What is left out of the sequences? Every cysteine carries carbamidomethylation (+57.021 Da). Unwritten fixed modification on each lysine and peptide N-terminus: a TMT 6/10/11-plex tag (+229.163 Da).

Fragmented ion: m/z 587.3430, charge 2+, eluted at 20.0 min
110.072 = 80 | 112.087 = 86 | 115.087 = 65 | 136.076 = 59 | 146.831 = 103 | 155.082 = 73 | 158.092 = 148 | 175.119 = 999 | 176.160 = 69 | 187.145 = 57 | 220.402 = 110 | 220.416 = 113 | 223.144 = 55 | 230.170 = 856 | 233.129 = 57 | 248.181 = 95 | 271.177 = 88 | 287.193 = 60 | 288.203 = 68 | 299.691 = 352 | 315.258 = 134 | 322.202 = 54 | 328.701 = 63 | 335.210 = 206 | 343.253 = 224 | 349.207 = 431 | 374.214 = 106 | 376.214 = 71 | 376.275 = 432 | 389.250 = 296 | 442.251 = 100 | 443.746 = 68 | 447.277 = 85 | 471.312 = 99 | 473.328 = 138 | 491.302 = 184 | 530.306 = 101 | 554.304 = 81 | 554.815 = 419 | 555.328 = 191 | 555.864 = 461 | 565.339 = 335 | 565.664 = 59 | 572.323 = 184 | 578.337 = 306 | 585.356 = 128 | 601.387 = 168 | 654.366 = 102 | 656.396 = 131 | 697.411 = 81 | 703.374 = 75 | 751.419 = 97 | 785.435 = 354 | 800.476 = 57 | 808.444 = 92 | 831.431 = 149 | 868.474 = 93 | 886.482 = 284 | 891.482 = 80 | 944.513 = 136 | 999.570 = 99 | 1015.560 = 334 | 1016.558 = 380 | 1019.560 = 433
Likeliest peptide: LQNAETIR
ID confidence: firm
Calculated monoisotopic mass: 1172.6716 Da
Mass error: -0.2 ppm
Cleavages seen: 7 of 7
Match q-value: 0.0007
Peptide ends: one end was not made by the enzyme
What each peak is:
imm R-NH3	112.087
y1-NH3	158.092
y1	175.119
whole tag	230.170
y2-NH3	271.177
y2	288.203
a1	315.258
b1	343.253
y3	389.250
b2	471.312
precursor-H2O++	578.337
b3	585.356
b4	656.396
y6	703.374
b5	785.435
y7	831.431
b6-H2O	868.474
b6	886.482
b7	999.570

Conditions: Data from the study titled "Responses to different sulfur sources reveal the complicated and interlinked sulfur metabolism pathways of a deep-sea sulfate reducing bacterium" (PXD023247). The sample was prepared from Oceanidesulfovibrio marinus. Recorded for this sample: run type: fraction series; strain: CS1; material: cells. Protein digestion was performed with trypsin. Spectra from Q Exactive Plus, fragmentation method HCD.